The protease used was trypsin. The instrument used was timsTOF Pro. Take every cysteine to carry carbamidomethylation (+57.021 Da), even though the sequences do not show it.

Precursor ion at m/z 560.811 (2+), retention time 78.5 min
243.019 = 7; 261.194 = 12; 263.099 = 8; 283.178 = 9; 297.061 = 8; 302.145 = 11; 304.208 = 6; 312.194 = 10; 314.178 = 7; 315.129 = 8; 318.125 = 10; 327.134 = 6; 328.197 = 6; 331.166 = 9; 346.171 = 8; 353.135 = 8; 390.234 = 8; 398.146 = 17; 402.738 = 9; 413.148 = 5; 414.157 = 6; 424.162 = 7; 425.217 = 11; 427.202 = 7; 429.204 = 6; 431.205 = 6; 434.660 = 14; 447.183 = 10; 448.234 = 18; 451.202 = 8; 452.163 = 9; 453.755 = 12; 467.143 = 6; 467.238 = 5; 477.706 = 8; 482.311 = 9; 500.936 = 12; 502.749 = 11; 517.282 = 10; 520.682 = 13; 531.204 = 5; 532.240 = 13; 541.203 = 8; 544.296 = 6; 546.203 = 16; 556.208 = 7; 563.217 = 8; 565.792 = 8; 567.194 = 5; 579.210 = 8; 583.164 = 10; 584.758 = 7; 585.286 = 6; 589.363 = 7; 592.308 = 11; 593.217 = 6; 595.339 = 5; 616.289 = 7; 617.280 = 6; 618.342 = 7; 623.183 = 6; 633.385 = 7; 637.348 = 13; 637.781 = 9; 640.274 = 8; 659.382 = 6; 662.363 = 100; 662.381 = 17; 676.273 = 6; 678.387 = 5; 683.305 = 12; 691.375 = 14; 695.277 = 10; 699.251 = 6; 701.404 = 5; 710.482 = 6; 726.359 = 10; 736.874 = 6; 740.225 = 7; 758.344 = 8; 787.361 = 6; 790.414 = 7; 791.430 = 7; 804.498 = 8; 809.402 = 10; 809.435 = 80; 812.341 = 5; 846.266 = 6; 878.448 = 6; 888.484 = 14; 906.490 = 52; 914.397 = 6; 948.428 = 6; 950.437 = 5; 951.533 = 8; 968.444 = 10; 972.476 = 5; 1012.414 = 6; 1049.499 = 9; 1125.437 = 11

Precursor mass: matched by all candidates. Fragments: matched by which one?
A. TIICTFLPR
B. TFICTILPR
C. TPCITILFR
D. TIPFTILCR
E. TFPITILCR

D - TIPFTILCR. The b and y ion matches total 2 for A, 0 for B, 0 for C, 6 for D and 3 for E.

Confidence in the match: 0.98
Fragment assignments:
- 448.23: y3
- 662.36: y5
- 809.44: y6
- 906.49: y7
- 453.76: y7^2
- 312.19: b3
- 318.13: y2-17
- 431.21: y3-17
- 544.30: y4-17
- 791.43: y6-18
- 888.48: y7-18